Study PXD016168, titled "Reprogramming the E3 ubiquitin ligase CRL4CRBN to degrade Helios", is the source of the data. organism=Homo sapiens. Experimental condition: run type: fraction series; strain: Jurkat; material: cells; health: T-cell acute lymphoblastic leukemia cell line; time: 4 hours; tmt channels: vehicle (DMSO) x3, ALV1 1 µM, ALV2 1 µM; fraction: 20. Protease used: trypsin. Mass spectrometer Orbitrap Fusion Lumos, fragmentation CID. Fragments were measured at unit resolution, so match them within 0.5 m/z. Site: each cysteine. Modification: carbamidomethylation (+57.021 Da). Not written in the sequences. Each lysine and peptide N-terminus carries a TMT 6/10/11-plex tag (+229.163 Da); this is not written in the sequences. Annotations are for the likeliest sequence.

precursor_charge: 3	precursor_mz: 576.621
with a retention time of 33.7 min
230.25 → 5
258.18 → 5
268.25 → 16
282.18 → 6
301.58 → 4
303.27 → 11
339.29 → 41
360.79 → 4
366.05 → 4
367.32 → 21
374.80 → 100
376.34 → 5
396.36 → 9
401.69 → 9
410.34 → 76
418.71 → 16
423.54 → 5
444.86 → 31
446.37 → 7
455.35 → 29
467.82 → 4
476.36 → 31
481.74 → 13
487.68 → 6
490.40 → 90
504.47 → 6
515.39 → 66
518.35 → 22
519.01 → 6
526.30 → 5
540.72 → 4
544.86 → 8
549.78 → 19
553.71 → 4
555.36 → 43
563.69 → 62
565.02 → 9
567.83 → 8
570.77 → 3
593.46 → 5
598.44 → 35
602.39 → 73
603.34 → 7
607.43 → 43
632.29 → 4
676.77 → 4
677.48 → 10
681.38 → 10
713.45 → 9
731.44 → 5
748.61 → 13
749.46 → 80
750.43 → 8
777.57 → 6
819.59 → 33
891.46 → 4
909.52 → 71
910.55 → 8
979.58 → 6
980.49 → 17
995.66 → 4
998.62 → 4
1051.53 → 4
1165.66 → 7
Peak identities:
y3	303.27
a1	339.29
b1	367.32
b5++	374.80
b6++	410.34
y8++	455.35
b7++	490.40
y5	515.39
y10++	526.30
b9-H2O++	598.44
y6	602.39
y6 isotope	603.34
b9++	607.43
b4	677.48
y13++	681.38
b11++	713.45
b5	748.61
y7	749.46
y7 isotope	750.43
b13++	777.57
b6	819.59
y8-H2O	891.46
y8	909.52
y8 isotope	910.55
b7	979.58
y9	980.49
y10	1051.53
y11	1165.66
Proposed peptide: HPVNAACFSPDGAR
Confidence in the match: 99%
Monoisotopic mass: 1726.8412 Da
Explained intensity: 69%
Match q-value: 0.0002
Protein: DNA damage-binding protein 2 (DDB2, Q92466)
Species: Homo sapiens